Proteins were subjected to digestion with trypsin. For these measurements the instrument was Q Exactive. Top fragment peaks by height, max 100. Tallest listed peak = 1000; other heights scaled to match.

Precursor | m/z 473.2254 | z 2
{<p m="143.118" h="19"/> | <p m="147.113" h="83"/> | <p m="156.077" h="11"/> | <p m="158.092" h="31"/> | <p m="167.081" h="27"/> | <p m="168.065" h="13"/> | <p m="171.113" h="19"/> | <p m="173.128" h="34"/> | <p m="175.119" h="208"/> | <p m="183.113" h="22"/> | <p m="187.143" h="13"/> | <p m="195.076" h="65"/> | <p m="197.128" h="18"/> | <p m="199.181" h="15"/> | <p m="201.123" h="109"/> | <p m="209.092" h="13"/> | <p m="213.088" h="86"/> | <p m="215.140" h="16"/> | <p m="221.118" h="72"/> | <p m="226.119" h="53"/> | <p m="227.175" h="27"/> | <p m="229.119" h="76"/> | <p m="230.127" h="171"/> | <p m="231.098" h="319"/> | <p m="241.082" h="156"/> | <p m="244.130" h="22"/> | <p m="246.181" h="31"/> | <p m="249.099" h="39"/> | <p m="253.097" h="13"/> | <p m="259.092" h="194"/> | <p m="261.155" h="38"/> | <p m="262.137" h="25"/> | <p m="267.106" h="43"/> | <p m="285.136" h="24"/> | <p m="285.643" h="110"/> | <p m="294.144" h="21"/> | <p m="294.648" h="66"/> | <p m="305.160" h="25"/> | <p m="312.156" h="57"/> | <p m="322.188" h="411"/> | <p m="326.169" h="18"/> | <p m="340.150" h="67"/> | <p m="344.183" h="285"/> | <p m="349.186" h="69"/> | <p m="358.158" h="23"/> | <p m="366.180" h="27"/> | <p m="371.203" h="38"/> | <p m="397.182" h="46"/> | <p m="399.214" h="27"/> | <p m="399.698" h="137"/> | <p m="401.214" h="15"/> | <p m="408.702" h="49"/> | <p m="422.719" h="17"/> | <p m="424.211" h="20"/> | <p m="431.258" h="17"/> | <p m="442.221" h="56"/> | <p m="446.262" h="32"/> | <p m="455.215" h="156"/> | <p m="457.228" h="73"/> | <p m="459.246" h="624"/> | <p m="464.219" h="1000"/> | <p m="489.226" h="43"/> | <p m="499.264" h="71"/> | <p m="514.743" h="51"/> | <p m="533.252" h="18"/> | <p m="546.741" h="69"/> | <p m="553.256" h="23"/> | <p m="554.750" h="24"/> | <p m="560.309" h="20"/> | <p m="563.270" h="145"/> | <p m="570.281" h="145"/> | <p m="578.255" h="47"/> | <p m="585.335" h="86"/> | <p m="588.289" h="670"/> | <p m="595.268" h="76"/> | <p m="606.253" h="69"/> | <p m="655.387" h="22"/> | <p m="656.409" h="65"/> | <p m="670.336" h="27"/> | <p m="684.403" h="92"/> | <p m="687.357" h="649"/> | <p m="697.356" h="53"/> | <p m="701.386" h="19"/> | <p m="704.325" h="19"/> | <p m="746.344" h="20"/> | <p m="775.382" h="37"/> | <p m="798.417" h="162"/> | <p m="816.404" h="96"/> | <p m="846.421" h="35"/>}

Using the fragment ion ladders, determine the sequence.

Precursor m/z 473.2254, charge 2+, neutral mass 944.436 Da.

Beginning at water plus a proton (19.018), read the y ions from the C-terminus:
y1 175.119: +156.101 = R
y2 322.188: +147.069 = F
y3 459.246: +137.058 = H
y4 588.289: +129.043 = E
y5 687.357: +99.068 = V
y6 816.404: +129.047 = E
What remains between the final y ion and the whole peptide (MH+)? 129.04 = E

b ions in order from the N-terminus, measured from a proton (1.007):
b2 259.092: +258.085 = maybe E + E
b3 358.158: +99.066 = V

matched_peptide = EEVEHFR; calculated_mass = 944.435 Da.

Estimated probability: 99%
Labelled peaks: 464.219 = precursor-H2O++; 588.289 = y4; 687.357 = y5; 459.246 = y3; 322.188 = y2; 231.098 = a2; 344.183 = y5++; 175.119 = y1; 259.092 = b2; 241.082 = b2-H2O; 570.281 = y4-H2O; 399.698 = y6-H2O++; 285.643 = y4-H2O++; 201.123 = internal-EV-CO; 816.404 = y6; 229.119 = internal-EV; 606.253 = b5-H2O; 340.150 = b3-H2O; 294.648 = y4++; 442.221 = y3-NH3; 408.702 = y6++; 267.106 = internal-EH; 249.099 = internal-EH-H2O; 158.092 = y1-NH3; 366.180 = internal-VEH; 670.336 = y5-NH3; 305.160 = y2-NH3; 285.136 = internal-HF; 358.158 = b3